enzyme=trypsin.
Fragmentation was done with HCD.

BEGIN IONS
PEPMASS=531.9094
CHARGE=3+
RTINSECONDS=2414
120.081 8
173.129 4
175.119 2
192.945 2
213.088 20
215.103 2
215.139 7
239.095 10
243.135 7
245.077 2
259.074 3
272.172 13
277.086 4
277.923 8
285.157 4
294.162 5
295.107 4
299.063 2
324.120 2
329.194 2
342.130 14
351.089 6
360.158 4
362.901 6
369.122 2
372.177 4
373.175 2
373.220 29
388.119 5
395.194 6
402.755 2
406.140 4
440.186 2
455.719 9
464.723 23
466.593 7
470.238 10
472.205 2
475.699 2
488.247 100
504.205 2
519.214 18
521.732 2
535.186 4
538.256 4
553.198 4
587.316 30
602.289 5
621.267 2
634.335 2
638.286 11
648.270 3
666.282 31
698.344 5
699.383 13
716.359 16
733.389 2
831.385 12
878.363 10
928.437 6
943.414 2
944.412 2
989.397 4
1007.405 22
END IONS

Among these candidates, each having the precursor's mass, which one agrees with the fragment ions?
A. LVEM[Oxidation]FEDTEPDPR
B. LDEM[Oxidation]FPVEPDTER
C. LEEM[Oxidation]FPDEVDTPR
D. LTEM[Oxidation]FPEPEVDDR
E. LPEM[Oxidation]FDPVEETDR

LEEM[Oxidation]FPDEVDTPR (C). Series b and y, matched ions: 2 for A, 1 for B, 17 for C, 3 for D and 1 for E.

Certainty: secure, 99%
Fragment ions: Imm-F 120.081 | y1 175.119 | int. PD 213.088 | int. VD 215.103 | a2 215.139 | b2 243.135 | int. DE 245.077 | int. EM[Oxidation]-H2O 259.074 | y2 272.172 | int. EM[Oxidation] 277.086 | y5-H2O 2+ 285.157 | y5 2+ 294.162 | int. PDE-H2O 324.120 | int. PDE 342.130 | int. FPD 360.158 | b3 372.177 | y3 373.220 | y8-H2O 2+ 455.719 | y8 2+ 464.723 | y4-H2O 470.238 | y4 488.247 | b4 519.214 | y9 2+ 538.256 | int. EEM[Oxidation]F 553.198 | y5 587.316 | a5 638.286 | b5-H2O 648.270 | b5 666.282 | y6-H2O 698.344 | y6 716.359 | y7 831.385 | b7 878.363 | y8 928.437 | b8-H2O 989.397 | b8 1007.405